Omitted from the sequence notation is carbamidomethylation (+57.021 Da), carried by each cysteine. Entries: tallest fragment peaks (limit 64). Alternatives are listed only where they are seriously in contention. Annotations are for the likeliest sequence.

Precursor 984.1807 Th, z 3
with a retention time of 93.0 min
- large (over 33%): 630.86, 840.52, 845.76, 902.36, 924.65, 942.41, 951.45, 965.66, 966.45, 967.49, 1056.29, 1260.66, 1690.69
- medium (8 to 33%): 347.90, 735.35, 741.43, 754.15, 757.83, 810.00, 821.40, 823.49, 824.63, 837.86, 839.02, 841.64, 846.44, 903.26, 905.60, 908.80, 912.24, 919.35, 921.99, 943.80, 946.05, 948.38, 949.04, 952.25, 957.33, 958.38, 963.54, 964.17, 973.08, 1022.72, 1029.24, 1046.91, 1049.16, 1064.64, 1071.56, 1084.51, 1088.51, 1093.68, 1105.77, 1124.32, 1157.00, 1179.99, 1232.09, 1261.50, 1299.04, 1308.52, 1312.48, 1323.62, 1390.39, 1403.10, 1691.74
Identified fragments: y7 (735.35) | y9 +ES (951.45) | y10 +L (1064.64) | y12 +PV (1260.66) | y12^2 (630.86) | y14^2 +M[+15.9949]V (754.15) | y19^2 (1056.29) | y20^2 +V (1105.77) | b8 (741.43) | b9 +V (840.52) | b16 (1690.69) | b16^2 (845.76) | b22^2 (1157.00) | b25^2 +SFV (1323.62) | b9+i (841.64) | y12+i (1261.50) | b16+i (1691.74)
Best match: AGPFVGLVVPNTYEM[+15.9949]VPVLESPSFVASK
How sure: fairly confident
Close rivals: none close
Theoretical neutral mass: 2949.5198 Da; Mass error: +0.2 ppm; Matched intensity: 38%; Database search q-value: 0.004

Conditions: Enzymatic digestion was performed using trypsin. The fragments were produced by CID. Fragment m/z values are accurate only to about 0.5.